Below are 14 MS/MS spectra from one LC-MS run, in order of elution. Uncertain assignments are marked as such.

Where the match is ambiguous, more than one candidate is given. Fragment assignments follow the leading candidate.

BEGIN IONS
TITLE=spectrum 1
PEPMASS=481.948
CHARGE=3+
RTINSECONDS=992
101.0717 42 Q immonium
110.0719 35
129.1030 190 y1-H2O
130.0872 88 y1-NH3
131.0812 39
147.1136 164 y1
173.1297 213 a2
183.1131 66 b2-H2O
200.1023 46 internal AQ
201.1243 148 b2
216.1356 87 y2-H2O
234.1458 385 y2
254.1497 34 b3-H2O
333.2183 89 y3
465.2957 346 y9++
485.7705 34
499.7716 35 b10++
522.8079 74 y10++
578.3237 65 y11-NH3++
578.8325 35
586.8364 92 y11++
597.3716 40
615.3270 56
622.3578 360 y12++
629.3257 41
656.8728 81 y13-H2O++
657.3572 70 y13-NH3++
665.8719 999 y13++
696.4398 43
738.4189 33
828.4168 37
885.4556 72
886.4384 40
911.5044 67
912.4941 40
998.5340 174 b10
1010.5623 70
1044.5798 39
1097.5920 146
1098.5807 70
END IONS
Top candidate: ISAQDAK[+28.0313]QAGLVSK
Chance of being right: 85%
Other possibilities: none of these, 15%
Share of listed intensity explained: 80%
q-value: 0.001
Measured neutral mass: 1442.822 Da

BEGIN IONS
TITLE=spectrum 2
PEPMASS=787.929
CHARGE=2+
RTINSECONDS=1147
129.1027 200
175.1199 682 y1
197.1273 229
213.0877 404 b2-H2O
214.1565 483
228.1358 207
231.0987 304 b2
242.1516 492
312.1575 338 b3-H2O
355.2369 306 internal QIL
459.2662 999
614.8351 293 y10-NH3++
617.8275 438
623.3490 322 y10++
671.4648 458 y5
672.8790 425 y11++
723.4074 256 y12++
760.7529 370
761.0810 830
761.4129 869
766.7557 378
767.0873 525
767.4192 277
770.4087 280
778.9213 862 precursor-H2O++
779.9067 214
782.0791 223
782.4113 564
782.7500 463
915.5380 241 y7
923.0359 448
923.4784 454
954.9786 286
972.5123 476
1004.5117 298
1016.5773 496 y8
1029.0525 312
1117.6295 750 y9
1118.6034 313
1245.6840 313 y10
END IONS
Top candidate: ETVQTTEDQILK[+14.0157]R
Chance of being right: 85%
Other possibilities: none of these, 15%
Share of listed intensity explained: 38%
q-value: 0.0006
Measured neutral mass: 1573.843 Da

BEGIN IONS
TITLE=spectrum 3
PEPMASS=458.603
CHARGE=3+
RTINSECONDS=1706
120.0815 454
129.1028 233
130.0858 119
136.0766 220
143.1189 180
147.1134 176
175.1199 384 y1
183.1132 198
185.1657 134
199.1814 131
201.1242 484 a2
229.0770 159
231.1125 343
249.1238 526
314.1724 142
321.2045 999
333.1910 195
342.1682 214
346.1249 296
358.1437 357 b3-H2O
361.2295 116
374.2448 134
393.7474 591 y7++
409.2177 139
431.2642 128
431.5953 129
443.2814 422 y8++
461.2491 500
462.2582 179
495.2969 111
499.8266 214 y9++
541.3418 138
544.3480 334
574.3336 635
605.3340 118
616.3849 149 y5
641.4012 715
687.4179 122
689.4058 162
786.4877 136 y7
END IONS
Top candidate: EVM[+15.9949]LVGIGDK[+28.0313]IR
Chance of being right: 35%
Other possibilities: none of these, 65%
Measured neutral mass: 1372.787 Da

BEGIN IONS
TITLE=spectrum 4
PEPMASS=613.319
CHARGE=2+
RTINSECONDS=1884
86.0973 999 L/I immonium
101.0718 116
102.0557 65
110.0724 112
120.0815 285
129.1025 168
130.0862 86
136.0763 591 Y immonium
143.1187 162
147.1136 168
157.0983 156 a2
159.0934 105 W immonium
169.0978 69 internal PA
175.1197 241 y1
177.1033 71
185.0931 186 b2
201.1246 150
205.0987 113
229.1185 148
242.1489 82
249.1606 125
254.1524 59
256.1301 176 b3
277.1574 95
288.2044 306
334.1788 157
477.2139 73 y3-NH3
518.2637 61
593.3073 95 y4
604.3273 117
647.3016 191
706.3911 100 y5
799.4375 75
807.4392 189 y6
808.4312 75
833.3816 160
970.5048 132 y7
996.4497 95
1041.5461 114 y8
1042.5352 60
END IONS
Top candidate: SPAYTLVW[+31.9898]TR
Chance of being right: 85%
Other possibilities: none of these, 15%
Share of listed intensity explained: 49%
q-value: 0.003
Measured neutral mass: 1224.623 Da

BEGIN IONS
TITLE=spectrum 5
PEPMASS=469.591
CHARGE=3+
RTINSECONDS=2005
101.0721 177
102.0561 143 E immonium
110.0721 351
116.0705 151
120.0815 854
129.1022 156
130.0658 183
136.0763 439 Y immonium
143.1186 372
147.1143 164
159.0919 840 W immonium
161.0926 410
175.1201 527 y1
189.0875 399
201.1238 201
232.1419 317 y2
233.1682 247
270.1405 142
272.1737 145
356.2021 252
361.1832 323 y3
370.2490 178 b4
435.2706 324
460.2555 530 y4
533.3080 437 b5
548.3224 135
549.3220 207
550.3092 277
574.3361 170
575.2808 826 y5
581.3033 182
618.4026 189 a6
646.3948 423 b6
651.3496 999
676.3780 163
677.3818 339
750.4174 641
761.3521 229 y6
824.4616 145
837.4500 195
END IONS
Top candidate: GK[+14.0157]GIYLWDVEGR
Chance of being right: 85%
Other possibilities: none of these, 15%
Share of listed intensity explained: 40%
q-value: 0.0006
Measured neutral mass: 1405.751 Da

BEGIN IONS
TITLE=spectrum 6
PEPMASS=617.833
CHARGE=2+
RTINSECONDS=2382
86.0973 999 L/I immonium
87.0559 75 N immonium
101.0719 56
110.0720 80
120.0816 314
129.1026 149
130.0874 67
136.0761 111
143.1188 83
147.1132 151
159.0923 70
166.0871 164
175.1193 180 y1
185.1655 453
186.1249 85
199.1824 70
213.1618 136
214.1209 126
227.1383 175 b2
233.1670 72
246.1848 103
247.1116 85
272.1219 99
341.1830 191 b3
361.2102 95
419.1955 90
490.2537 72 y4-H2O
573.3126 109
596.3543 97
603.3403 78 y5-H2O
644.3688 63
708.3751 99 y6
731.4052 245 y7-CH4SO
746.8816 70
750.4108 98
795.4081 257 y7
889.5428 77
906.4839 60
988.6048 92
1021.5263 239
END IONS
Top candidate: [+27.9949]-VVNVSSIM[+15.9949]SVR
Chance of being right: 85%
Other possibilities: none of these, 15%
Share of listed intensity explained: 40%
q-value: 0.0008
Measured neutral mass: 1233.651 Da

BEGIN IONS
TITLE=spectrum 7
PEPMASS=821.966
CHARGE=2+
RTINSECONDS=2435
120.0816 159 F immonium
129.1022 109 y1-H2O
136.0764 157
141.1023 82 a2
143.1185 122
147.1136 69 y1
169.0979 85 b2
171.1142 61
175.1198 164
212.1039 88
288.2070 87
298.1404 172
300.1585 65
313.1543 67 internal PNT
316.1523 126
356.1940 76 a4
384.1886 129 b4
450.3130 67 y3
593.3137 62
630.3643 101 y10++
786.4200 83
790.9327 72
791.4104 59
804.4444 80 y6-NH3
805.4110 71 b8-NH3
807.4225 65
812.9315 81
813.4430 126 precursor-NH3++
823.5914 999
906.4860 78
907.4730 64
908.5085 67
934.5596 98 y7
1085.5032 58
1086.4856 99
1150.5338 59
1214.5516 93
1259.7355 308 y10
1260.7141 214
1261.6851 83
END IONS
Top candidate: APNTPDILEIEFK[+28.0313]K
Chance of being right: 40%
Other possibilities: none of these, 60%
Measured neutral mass: 1641.917 Da

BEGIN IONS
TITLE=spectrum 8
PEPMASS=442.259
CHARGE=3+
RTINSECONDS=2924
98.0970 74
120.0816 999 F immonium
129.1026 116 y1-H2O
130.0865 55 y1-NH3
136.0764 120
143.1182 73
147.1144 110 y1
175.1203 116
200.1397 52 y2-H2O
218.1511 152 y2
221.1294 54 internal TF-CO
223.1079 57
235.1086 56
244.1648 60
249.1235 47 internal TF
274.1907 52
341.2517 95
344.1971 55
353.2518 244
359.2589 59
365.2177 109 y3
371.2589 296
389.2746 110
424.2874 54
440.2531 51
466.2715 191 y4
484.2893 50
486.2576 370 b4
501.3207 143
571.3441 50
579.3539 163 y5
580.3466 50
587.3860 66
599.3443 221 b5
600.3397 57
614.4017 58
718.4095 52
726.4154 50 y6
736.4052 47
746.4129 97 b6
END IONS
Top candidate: K[+14.0157]VEDLFLTFAK
Chance of being right: 80%
Other possibilities: KVE[+14.0157]DLFLTFAK, 5%; none of these, 15%
Positional isomers that this scan does not fully resolve.
Measured neutral mass: 1323.755 Da

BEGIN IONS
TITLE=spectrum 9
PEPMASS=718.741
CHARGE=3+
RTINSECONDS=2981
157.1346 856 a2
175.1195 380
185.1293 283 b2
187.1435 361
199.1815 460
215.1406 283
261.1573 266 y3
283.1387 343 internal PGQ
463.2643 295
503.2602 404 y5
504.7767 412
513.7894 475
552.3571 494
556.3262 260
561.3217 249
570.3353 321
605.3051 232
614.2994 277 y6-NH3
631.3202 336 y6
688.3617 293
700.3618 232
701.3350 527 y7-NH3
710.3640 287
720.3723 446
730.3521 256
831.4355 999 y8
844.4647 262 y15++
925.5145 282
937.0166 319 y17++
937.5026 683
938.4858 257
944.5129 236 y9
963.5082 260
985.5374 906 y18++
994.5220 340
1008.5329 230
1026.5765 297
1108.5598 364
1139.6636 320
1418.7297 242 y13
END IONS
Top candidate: ALPGQLK[+28.0313]PFETLLSQNQGGK
Chance of being right: 40%
Other possibilities: none of these, 60%
Measured neutral mass: 2153.201 Da

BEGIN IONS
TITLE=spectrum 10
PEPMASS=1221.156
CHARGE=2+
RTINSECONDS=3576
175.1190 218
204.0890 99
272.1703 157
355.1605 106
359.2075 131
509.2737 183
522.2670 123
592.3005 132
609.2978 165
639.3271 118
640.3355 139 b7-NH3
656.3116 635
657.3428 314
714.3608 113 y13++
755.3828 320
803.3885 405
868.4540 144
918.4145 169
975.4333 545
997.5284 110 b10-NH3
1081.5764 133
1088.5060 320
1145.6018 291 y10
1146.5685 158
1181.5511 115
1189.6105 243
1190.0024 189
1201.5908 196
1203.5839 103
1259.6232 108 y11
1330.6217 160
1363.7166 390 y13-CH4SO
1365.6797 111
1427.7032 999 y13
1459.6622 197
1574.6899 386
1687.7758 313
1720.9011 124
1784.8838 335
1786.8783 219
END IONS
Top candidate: AVASLNTPFIPANPNM[+15.9949]SPLE[+14.0157]SIK
Chance of being right: 25%
Other possibilities: AVASLNTPFIPANPNM[+15.9949]SPLESIK[+14.0157], 5%; none of these, 70%
Positional isomers that this scan does not fully resolve.
Measured neutral mass: 2440.297 Da

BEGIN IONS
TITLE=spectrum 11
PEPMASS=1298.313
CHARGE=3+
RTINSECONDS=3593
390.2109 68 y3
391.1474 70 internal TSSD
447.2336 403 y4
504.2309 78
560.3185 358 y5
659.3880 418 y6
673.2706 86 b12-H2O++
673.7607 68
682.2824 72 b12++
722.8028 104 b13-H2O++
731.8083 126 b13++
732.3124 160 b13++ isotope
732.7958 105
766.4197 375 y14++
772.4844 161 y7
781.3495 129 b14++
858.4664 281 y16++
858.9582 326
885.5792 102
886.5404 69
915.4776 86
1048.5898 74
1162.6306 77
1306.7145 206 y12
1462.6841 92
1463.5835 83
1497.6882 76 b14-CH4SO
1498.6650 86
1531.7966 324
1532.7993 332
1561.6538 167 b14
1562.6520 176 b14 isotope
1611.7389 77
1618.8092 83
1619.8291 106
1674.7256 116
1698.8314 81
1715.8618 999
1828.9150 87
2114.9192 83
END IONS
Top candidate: VMDM[+31.9898]LHSM[+15.9949]GPDTVVITSSDLPSPQGSNYLIVLGSQR
Chance of being right: 15%
Other possibilities: VM[+31.9898]DMLHSM[+15.9949]GPDTVVITSSDLPSPQGSNYLIVLGSQR, 10%; VM[+31.9898]DM[+15.9949]LHSMGPDTVVITSSDLPSPQGSNYLIVLGSQR, 10%; none of these, 65%
Positional isomers that this scan does not fully resolve.
Measured neutral mass: 3891.917 Da

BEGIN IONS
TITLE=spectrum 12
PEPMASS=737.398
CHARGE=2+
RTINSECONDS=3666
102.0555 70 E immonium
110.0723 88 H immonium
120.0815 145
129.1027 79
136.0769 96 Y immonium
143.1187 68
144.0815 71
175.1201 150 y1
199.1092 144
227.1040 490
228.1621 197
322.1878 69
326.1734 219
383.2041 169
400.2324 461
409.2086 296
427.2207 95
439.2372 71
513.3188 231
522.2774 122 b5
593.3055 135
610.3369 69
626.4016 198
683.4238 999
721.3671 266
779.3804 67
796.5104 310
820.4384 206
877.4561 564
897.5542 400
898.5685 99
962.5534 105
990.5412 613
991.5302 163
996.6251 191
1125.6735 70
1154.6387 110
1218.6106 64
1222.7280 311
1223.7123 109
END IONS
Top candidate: KAQGHELGASRYR selected as M+1
Chance of being right: 60%
Other possibilities: none of these, 40%
Measured neutral mass: 1472.781 Da (M+1 peak)

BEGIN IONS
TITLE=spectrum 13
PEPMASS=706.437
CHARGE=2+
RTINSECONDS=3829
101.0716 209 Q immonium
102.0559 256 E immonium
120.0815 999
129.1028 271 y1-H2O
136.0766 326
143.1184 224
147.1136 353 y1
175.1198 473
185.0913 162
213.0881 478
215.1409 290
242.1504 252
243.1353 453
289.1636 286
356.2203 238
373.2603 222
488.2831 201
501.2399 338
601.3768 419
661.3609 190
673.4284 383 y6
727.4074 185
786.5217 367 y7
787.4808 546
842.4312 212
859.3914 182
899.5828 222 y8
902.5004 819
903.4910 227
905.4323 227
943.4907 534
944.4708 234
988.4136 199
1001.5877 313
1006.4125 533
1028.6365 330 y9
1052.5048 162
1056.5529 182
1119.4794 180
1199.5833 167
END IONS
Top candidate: AALQELLSK[+27.9949]GLIK
Chance of being right: 40%
Other possibilities: none of these, 60%
Measured neutral mass: 1410.859 Da

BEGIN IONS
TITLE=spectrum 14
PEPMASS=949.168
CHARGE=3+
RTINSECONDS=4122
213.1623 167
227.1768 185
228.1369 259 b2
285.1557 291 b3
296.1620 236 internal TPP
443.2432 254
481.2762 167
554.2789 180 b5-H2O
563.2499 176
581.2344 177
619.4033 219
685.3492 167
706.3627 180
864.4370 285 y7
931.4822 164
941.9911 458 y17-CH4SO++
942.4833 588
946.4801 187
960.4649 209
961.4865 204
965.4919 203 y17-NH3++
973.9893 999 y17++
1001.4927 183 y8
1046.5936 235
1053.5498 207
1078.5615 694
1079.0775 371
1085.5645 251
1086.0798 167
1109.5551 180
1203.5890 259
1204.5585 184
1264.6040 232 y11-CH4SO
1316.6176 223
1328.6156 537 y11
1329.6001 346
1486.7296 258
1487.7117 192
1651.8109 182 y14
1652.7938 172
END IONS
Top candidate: K[+27.9949]AGWTIITPPTPIIPDDHPLWM[+15.9949]SSK
Chance of being right: 40%
Other possibilities: none of these, 60%
Measured neutral mass: 2844.482 Da

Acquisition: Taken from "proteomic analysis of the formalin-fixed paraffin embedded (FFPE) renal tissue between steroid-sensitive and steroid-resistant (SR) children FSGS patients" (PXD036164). Taxon: Homo sapiens. Sample conditions: material: kidney biopsy, formalin-fixed paraffin-embedded; clinical group: focal segmental glomerulosclerosis (children). The digesting enzyme was trypsin. Mass spectrometer: Q Exactive HF. Fragmentation method: HCD.